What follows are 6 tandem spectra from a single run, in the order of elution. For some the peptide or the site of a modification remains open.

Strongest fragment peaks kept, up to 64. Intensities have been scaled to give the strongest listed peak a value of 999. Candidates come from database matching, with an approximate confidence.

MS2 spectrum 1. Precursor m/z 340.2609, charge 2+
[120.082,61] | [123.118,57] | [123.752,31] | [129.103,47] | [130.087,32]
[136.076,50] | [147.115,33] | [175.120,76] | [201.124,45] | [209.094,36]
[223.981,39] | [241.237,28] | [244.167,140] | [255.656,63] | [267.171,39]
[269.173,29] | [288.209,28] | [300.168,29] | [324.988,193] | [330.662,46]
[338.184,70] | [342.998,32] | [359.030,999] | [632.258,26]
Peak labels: none made
Putative peptide: no peptide assigned
Observed mass: 678.507 Da

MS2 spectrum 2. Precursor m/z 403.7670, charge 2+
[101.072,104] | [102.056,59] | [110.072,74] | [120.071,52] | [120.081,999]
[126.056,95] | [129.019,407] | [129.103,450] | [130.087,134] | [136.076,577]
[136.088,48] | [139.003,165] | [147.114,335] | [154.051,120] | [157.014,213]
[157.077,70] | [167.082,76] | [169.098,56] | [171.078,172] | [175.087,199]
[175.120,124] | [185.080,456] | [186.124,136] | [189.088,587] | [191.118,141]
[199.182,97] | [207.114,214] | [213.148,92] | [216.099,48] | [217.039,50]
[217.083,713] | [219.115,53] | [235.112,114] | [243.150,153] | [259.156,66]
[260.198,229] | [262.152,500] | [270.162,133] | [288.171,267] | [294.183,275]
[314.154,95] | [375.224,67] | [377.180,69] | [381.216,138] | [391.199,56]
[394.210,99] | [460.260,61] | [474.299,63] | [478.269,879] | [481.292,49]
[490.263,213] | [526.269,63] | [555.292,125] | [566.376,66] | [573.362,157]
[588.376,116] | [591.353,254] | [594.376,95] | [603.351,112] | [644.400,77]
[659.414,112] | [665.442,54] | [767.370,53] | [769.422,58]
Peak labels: none made
Putative peptide: no confident match
Observed mass: 805.519 Da

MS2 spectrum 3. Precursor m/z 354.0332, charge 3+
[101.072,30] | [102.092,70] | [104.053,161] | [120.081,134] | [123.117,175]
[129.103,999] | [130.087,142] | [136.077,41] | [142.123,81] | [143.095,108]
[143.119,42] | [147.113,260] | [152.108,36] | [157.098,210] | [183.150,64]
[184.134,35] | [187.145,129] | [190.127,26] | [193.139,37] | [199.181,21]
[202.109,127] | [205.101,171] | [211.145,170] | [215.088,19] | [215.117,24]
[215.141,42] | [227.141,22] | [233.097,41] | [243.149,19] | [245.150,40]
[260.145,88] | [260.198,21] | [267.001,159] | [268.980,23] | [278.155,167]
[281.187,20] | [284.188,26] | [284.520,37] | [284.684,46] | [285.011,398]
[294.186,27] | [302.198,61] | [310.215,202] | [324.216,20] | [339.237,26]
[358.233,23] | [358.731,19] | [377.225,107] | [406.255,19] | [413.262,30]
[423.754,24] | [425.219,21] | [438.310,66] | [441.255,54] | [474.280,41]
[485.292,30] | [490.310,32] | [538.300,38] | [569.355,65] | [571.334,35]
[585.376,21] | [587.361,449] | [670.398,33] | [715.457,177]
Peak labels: none made
Putative peptide: no confident match
Observed mass: 1059.078 Da

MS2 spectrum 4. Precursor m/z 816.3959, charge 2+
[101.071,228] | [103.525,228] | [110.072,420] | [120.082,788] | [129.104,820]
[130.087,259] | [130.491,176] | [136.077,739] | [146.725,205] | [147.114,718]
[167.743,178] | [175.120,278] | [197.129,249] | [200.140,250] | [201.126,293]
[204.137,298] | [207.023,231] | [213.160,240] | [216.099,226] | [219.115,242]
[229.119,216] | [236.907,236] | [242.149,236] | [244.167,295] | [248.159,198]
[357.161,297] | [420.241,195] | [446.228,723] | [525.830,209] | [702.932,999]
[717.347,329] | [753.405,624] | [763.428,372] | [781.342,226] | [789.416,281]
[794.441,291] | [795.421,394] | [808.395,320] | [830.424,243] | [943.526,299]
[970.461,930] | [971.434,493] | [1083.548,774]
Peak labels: none made
Putative peptide: none found
Observed mass: 1630.777 Da

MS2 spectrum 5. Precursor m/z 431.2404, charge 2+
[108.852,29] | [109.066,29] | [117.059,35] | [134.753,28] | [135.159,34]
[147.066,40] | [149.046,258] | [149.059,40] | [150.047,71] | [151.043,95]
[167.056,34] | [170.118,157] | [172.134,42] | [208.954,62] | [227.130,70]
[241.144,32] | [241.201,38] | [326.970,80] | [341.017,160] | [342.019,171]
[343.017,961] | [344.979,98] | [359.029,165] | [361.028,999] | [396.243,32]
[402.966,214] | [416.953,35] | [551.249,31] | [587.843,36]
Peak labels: none made
Putative peptide: not identified
Observed mass: 860.466 Da

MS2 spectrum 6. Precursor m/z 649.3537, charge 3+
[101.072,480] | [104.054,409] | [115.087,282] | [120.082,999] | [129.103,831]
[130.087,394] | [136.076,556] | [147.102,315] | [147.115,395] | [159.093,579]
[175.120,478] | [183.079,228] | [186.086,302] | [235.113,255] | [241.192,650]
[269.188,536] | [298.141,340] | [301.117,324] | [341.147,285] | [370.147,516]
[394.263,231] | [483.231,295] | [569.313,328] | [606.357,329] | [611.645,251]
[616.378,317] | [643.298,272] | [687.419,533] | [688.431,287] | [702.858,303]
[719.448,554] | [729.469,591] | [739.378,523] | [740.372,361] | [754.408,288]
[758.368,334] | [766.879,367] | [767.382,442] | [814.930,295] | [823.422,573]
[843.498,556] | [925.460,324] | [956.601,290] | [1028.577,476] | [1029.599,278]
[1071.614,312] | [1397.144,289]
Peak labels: none made
Putative peptide: not identified
Observed mass: 1945.039 Da

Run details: organism=Saccharomyces cerevisiae. The study screens AMPylated (and phosphorylated) proteins in yeast mitochondria from wild-type cells and cells lacking the SelO-family AMPylase Fmp40. Percoll-purified mitochondria from both strains were analysed label-free, alongside Trx3-myc pull-downs from both backgrounds. A role for Atp16 serine 29 modification in ATP synthase coupling was then tested with point mutants. The proteins had been digested by trypsin. Dissociation method: HCD.